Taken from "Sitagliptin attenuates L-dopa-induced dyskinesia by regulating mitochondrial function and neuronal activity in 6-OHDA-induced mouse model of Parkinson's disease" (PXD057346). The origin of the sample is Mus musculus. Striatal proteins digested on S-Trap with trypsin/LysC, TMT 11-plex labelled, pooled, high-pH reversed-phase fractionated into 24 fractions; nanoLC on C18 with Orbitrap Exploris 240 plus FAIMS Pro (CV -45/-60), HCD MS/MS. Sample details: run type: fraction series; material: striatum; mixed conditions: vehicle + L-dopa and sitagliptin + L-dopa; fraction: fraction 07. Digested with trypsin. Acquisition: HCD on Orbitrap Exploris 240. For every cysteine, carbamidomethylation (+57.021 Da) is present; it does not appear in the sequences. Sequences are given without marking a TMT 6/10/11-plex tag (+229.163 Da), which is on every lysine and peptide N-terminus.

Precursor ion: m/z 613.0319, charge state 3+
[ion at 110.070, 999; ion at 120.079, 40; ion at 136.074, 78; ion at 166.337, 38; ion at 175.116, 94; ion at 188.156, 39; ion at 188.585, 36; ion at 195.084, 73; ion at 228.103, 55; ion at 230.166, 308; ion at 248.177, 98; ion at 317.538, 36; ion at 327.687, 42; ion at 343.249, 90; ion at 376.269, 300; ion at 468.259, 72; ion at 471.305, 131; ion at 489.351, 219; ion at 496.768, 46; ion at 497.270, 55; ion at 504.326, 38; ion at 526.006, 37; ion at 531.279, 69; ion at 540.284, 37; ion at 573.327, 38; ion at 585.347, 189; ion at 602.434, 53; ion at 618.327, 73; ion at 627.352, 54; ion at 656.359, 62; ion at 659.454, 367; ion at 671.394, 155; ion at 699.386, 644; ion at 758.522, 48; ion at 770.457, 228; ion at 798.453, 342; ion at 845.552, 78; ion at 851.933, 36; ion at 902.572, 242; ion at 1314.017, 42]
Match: LQNNVHGSVGIIK
Assignment confidence: very high, 99%
Mods: only the fixed ones
Mass error: -13.5 ppm
Explained intensity: 85%
Cleavages seen: 12 of 12
Source protein: Neurobeachin (Nbea, Q9EPN1)
Protein's organism: Mus musculus
Neutral mass: 1836.074 Da
Residues the ladder does not order: none
Labelled peaks:
[ion at 110.070, 999 (immonium H); ion at 120.079, 40 (n/a); ion at 136.074, 78 (n/a); ion at 166.337, 38 (n/a); ion at 175.116, 94 (n/a); ion at 188.156, 39 (n/a); ion at 188.585, 36 (n/a); ion at 195.084, 73 (internal HG); ion at 228.103, 55 (n/a); ion at 230.166, 308 (cleaved tag); ion at 248.177, 98 (n/a); ion at 317.538, 36 (n/a); ion at 327.687, 42 (n/a); ion at 343.249, 90 (b1); ion at 376.269, 300 (y1); ion at 468.259, 72 (b6^2); ion at 471.305, 131 (b2); ion at 489.351, 219 (y2); ion at 496.768, 46 (b7^2); ion at 497.270, 55 (b7^2+i); ion at 504.326, 38 (n/a); ion at 526.006, 37 (n/a); ion at 531.279, 69 (b8-H2O^2); ion at 540.284, 37 (b8^2); ion at 573.327, 38 (n/a); ion at 585.347, 189 (b3); ion at 602.434, 53 (y3); ion at 618.327, 73 (b10^2); ion at 627.352, 54 (n/a); ion at 656.359, 62 (n/a); ion at 659.454, 367 (y4); ion at 671.394, 155 (a4); ion at 699.386, 644 (b4); ion at 758.522, 48 (y5); ion at 770.457, 228 (a5); ion at 798.453, 342 (b5); ion at 845.552, 78 (y6); ion at 851.933, 36 (n/a); ion at 902.572, 242 (y7); ion at 1314.017, 42 (n/a)]